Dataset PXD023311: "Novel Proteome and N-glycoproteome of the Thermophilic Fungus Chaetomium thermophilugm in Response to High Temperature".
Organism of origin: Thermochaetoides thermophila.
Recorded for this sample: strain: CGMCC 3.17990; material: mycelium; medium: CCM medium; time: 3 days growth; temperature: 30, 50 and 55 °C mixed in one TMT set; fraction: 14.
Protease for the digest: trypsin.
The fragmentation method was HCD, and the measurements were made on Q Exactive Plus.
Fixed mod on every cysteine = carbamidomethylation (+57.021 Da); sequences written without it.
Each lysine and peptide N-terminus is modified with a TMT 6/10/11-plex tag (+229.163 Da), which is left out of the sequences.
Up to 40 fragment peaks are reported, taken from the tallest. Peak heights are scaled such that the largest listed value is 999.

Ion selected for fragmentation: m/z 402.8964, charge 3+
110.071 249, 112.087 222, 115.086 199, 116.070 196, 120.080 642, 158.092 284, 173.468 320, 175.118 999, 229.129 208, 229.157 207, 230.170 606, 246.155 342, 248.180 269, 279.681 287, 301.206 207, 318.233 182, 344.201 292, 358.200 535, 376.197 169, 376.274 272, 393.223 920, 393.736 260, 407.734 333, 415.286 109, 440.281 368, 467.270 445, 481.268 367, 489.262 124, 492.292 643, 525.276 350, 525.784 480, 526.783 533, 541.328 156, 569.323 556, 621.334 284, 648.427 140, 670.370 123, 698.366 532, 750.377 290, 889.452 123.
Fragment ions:
mz,ion
175.118,y(1) +R
246.155,y(2) +A
393.223,y(3) +F
492.292,y(4) +V
621.334,y(5) +E
750.377,y(6) +E
301.206,b(1) +A
229.157,b(2)²⁺ +R
358.200,b(4)²⁺ +EE
407.734,b(5)²⁺ +V
481.268,b(6)²⁺ +F
158.092,y(1)-NH3
229.129,y(2)-NH3
376.197,y(3)-NH3
889.452,y(7)-NH3
440.281,b(2)-NH3
569.323,b(3)-NH3
698.366,b(4)-NH3
112.087,immonium R-NH3
120.080,immonium F
230.170,cleaved tag
Assignment: AREEVFAR
Confidence: very strong
Alternative assignments: nothing close
Modified residues: only the fixed ones
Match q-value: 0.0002